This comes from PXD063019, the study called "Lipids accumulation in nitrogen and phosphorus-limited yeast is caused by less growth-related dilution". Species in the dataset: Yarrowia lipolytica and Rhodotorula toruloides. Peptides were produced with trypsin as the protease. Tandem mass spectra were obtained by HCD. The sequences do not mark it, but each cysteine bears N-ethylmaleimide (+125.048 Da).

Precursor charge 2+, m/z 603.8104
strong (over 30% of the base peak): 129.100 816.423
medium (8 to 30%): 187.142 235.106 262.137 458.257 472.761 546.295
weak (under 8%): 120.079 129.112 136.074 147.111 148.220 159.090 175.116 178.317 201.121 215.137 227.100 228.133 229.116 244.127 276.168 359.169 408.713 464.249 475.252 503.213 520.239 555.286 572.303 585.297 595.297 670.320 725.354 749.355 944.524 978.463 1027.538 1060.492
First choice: DFKPFNPVDK
Assignment confidence: 0.99
Modifications: none
Formula: C57H83N13O16
Backbone bonds with an ion: 7 of 9
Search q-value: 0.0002
Specificity: one end was not made by the enzyme
Stretches of unproven order: P4-F5, P7-V8
Assigned peaks:
120.079  immonium F
129.100  y1-H2O
147.111  y1
235.106  a2
244.127  y2-H2O
262.137  y2
276.168  FK internal
359.169  PFN internal
408.713  y7 2+
458.257  y4
464.249  y8-NH3 2+
472.761  y8 2+
546.295  y9 2+
555.286  y5-NH3
572.303  y5
595.297  precursor-NH3 2+
749.355  b6
816.423  y7
944.524  y8
1060.492  b9